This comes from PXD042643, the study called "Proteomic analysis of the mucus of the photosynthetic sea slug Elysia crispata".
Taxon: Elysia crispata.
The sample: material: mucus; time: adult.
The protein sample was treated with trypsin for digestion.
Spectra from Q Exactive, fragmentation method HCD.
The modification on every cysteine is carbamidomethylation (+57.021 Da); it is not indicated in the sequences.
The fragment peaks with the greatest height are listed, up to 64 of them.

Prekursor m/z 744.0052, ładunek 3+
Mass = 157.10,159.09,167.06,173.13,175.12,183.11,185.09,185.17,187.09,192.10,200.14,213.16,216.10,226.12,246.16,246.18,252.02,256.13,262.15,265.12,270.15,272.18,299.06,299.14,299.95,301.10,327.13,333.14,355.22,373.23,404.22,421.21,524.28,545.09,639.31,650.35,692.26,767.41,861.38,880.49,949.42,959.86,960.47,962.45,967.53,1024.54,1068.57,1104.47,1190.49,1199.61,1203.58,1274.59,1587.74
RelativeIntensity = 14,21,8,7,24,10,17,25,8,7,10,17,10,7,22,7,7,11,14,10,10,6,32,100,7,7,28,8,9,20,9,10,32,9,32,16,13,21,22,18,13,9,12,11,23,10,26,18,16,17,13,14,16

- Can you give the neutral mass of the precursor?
  2228.994 Da, obtained as 3 × (m/z − 1.00728).

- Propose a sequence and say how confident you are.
  YYTSQSGDEMTSLKDYVSR - 0.99

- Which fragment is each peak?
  {"y1": 175.12, "y2": 262.15, "y4": 524.28, "y5": 639.31, "y6": 767.41, "y7": 880.49, "y8": 967.53, "y9": 1068.57, "y10": 1199.61, "y14": 1587.74, "b2": 327.13, "a2": 299.14, "SQ internal": 216.10, "YT internal": 265.12}